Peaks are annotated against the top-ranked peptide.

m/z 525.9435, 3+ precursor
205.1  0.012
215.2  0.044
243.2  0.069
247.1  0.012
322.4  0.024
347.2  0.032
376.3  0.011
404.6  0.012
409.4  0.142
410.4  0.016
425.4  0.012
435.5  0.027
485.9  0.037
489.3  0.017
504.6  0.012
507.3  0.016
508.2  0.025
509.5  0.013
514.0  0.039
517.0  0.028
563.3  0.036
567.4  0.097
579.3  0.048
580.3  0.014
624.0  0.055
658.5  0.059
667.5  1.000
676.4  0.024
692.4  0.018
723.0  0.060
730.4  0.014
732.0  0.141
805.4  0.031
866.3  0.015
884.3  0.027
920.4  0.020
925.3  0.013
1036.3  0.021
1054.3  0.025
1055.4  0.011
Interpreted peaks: 409.4 [y3+ +PHR] | 579.3 [y5+ +GL] | 692.4 [y6+ +L] | 485.9 [y8++ +YD] | 567.4 [y9++ +Y] | 667.5 [y11++ +SL] | 732.0 [y12++ +E] | 243.2 [b2+ +IE] | 884.3 [b7+] | 1054.3 [b9+ +LG] | 658.5 [y11-H2O++] | 723.0 [y12-H2O++] | 215.2 [a2+] | 410.4 [y3+ isotope] | 580.3 [y5+ isotope] | 1055.4 [b9+ isotope]
Peptide matches:
1. IESLYYDLGLPHR | 0.99
Modified residues: none | Calculated mass: 1574.8093 Da | Precursor error: -0.4 ppm | Bond coverage: 8 of 12 | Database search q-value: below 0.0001 | Species: Bemisia tabaci | Observed mass: 1574.809 Da

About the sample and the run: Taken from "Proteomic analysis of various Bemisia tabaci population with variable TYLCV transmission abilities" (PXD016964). Taxon: Bemisia tabaci. Recorded for this sample: material: whole adult insects; medium: cotton seedlings. Digestion of the proteins employed trypsin. Mass spectrometer: LTQ Orbitrap Velos. MS2 resolution: low (0.5 m/z tolerance).